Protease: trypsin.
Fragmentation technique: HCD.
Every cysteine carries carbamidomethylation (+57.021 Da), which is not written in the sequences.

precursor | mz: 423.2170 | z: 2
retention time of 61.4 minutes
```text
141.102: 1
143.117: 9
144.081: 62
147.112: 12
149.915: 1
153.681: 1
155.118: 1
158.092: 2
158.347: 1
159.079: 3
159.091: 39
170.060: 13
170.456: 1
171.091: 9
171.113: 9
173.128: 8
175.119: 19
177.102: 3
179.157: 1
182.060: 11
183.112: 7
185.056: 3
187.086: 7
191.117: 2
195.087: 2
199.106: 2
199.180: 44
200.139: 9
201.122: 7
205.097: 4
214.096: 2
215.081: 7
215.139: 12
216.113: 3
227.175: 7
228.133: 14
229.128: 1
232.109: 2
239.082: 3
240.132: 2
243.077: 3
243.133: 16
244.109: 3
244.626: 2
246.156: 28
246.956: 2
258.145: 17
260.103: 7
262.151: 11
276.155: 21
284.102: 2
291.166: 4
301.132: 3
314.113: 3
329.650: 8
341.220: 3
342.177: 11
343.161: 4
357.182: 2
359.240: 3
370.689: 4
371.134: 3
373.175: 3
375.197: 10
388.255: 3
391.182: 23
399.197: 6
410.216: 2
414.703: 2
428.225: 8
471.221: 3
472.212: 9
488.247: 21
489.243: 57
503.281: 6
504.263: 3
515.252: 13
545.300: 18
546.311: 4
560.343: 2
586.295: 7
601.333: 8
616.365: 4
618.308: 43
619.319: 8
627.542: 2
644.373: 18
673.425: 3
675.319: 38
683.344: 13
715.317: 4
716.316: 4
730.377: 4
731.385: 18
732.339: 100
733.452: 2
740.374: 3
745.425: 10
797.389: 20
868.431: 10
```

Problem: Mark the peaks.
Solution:
175.119	y1 +R
246.156	y2 +A
375.197	y3 +E
489.243	y4 +N
675.319	y5 +W
732.339	y6 +G
171.113	b2 +LG
158.092	y1-NH3
229.128	y2-NH3
472.212	y4-NH3
329.650	y5-NH3++
715.317	y6-NH3
143.117	a2
414.703	precursor-NH3++
159.091	immonium W

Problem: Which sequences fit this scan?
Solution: LGWNEAR
Confidence: 99%